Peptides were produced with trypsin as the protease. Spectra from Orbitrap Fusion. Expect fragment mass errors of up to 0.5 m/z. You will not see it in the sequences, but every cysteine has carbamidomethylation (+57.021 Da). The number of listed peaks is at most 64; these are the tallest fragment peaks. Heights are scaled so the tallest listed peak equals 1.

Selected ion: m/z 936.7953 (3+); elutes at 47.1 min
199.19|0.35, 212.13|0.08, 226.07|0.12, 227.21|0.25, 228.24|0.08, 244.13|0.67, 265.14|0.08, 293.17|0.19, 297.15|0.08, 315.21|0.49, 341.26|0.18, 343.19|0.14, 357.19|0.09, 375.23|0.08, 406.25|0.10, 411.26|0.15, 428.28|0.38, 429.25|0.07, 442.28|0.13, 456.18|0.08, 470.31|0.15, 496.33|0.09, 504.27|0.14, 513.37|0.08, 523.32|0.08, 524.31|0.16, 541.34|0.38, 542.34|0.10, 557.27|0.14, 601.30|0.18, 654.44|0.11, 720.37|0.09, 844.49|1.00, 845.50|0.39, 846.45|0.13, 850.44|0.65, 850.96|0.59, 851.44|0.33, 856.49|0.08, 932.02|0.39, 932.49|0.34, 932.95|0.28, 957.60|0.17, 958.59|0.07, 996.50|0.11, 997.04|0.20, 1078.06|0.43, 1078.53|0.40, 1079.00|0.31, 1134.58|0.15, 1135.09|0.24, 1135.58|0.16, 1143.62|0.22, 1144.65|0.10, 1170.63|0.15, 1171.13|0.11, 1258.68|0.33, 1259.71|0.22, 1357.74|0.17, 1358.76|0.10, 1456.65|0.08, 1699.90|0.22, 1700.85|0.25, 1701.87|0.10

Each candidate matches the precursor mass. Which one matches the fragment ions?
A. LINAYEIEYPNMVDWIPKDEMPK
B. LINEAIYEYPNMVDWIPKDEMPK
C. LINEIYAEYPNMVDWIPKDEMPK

B.

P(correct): 99%
Identified fragments: a(2) 199.19, b(2) 227.21, y(2) 244.13, b(3) 341.26, y(3)-H2O 357.19, y(3) 375.23, a(4) 442.28, b(4) 470.31, y(4) 504.27, a(5) 513.37, b(5)-H2O 523.32, b(5)-NH3 524.31, b(5) 541.34, b(5) M+1 542.34, y(5)-H2O 601.30, b(6) 654.44, y(7) 844.49, y(7) M+1 845.50, y(14)²⁺ 850.44, y(15)²⁺ 932.02, y(8) 957.60, y(8) M+1 958.59, y(16)²⁺ 996.50, y(17)²⁺ 1078.06, y(18)²⁺ 1134.58, y(9) 1143.62, y(9) M+1 1144.65, y(10) 1258.68, y(10) M+1 1259.71, y(11) 1357.74, y(11) M+1 1358.76, y(14) 1699.90, y(14) M+1 1700.85